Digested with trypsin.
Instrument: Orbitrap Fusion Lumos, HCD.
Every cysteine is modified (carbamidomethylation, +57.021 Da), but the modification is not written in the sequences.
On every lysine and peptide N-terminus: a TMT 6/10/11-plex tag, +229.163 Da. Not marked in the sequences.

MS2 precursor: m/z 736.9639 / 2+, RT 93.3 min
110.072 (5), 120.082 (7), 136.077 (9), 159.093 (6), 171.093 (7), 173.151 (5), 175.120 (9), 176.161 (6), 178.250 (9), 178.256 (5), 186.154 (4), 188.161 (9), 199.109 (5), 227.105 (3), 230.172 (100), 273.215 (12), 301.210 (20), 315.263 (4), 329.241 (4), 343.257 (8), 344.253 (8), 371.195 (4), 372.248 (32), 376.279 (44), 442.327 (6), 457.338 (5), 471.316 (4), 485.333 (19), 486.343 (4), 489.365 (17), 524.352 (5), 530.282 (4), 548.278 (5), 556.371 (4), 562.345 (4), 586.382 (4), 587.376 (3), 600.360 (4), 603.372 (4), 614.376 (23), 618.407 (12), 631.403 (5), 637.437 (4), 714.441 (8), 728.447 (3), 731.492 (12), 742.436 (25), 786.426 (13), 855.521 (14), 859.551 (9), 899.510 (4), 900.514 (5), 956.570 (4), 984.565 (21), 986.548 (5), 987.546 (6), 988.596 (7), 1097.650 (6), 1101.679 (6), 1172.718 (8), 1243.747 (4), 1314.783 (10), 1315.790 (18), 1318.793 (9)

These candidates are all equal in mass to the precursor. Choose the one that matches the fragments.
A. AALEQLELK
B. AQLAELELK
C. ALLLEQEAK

A; AALEQLELK.

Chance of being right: 0.99
Annotation: 230.17 tag ion | 273.22 a1 | 301.21 b1 | 344.25 a2 | 371.20 internal LEQ | 372.25 b2 | 376.28 y1 | 457.34 a3 | 485.33 b3 | 489.37 y2 | 586.38 a4 | 614.38 b4 | 618.41 y3 | 714.44 a5 | 728.45 precursor-NH3²⁺ | 731.49 y4 | 742.44 b5 | 855.52 b6 | 859.55 y5 | 956.57 a7 | 984.57 b7 | 988.60 y6 | 1097.65 b8 | 1101.68 y7 | 1172.72 y8